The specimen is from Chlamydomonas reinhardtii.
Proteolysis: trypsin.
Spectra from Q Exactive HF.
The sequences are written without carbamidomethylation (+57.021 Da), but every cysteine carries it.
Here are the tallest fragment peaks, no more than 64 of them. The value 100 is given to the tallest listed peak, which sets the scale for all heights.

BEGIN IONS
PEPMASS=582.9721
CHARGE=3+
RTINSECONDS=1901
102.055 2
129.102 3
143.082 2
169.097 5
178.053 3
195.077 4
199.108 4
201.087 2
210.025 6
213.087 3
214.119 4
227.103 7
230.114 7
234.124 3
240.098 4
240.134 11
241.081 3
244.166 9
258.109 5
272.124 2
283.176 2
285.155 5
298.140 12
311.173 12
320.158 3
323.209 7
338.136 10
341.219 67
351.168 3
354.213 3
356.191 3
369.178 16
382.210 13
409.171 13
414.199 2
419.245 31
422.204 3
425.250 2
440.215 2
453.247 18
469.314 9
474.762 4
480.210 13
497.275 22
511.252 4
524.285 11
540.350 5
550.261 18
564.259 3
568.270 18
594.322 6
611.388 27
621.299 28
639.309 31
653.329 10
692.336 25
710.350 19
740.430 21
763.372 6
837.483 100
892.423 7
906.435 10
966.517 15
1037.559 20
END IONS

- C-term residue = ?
  Lysine, K.

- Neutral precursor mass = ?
  Neutral mass: 1745.894 Da; formula: (m/z − 1.00728) × 3.

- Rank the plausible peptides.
  1. QEPAAAAAAEPEAAKPPK | very high

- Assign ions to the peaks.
  837.483 (y8); 341.219 (y3); 419.245 (y8(2+)); 639.309 (b7); 621.299 (b7-H2O); 611.388 (y6); 692.336 (b8-H2O); 497.275 (y16(3+)); 740.430 (y7); 1037.559 (y10); 710.350 (b8); 453.247 (int PAAAAA); 550.261 (b6-H2O); 568.270 (b6); 369.178 (int EPAA); 966.517 (y9); 382.210 (int PAAAA); 409.171 (b4-NH3); 480.210 (b5-NH3); 311.173 (int PAAA); 298.140 (int EPA); 240.134 (int PAA); 338.136 (b3-NH3); 244.166 (y2); 469.314 (y4); 323.209 (y3-H2O); 230.114 (a2); 227.103 (int EP); 892.423 (b10-H2O); 763.372 (b9-H2O); 594.322 (int PEAAKP); 169.097 (int PA); 540.350 (y5); 285.155 (int AAAA); 258.109 (b2); 199.108 (int EP-CO); 474.762 (y9-H2O(2+)); 240.098 (b2-H2O); 214.119 (int AAA); 129.102 (y1-H2O); 241.081 (b2-NH3); 201.087 (int AE); 102.055 (immonium E); 143.082 (int AA); 272.124 (int AAE)